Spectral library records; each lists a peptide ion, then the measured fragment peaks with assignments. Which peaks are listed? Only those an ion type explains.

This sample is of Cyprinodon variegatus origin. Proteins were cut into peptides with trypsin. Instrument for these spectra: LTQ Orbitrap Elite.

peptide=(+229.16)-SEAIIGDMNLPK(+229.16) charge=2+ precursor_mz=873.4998
104.053 6 M immonium
230.170 79 intact tag
246.091 3 internal MN
286.141 5 internal IGD
289.207 9 a1
317.202 26 b1
376.276 17 y1
418.249 14 a2
428.236 3 b2-H2O
446.245 52 b2
473.328 100 y2
489.287 27 a3
517.282 90 b3
586.410 12 y3
602.372 20 a4
630.366 75 b4
700.455 4 y4
743.450 26 b5
800.469 8 b6
831.493 6 y5
897.484 3 b7-H2O
915.499 60 b7
1003.544 12 y7
1018.541 6 a8
1046.536 10 b8
1116.622 3 y8
1132.583 17 a9
1160.583 33 b9
1245.663 6 a10
1273.654 8 b10
Reliability: 99%